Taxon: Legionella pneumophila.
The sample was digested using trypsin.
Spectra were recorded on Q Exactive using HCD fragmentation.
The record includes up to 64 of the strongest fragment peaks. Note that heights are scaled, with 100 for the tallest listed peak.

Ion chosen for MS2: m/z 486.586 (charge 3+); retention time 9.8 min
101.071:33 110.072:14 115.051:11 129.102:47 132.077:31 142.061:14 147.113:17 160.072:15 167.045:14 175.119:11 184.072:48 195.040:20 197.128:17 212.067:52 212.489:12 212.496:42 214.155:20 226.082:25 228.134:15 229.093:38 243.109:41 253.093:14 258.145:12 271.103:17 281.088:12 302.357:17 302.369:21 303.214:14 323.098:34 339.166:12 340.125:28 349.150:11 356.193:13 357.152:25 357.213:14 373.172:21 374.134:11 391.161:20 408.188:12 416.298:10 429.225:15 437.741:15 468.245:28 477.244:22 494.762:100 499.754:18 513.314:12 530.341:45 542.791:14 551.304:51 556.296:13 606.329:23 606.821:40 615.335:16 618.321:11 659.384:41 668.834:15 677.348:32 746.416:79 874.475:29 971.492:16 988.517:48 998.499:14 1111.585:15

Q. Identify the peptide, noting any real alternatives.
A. NNQINQSENLRK
Match confidence: 99%

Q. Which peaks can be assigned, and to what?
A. 147.113 (y1+) | 303.214 (y2+) | 416.298 (y3+) | 530.341 (y4+) | 659.384 (y5+) | 746.416 (y6+) | 874.475 (y7+) | 437.741 (y7++) | 988.517 (y8+) | 494.762 (y8++) | 551.304 (y9++) | 615.335 (y10++) | 229.093 (b2+) | 357.152 (b3+) | 129.102 (y1-H2O+) | 513.314 (y4-NH3+) | 429.225 (y7-NH3++) | 971.492 (y8-NH3+) | 542.791 (y9-NH3++) | 606.329 (y10-H2O++) | 606.821 (y10-NH3++) | 212.067 (b2-NH3+) | 340.125 (b3-NH3+) | 228.134 (int(IN)) | 243.109 (int(NQ)) | 356.193 (int(NQI)) | 101.071 (Imm-Q)

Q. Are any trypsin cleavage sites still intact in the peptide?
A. 1 left uncut: after R11.